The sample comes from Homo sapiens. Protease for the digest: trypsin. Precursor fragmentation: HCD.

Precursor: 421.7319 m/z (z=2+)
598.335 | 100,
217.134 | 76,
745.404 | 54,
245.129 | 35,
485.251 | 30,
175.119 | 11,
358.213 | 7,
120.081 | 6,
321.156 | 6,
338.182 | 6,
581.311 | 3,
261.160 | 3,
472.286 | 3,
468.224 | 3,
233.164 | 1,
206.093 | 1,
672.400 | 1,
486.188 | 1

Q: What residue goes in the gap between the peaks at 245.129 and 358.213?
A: The residue mass of leucine or isoleucine (L/I) is 113.084, which matches the gap of 113.084.

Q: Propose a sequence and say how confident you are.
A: PFLFYR (98%)

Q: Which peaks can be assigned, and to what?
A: 120.081 = Imm-F, 175.119 = y1, 217.134 = a2, 233.164 = int FL-CO, 245.129 = b2, 261.160 = int FL, 321.156 = y2-NH3, 338.182 = y2, 358.213 = b3, 468.224 = y3-NH3, 485.251 = y3, 581.311 = y4-NH3, 598.335 = y4, 745.404 = y5

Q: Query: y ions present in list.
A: y1, y2, y3, y4 and y5.

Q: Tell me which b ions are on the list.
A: b2 and b3.

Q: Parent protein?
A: Interleukin-36 gamma (IL36G, Q9NZH8), residues 116 to 121; it is shared, with other genes numbering 1.

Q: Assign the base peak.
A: That's y4 at m/z 598.335, in other words the last 4 residues (LFYR), charge 1+.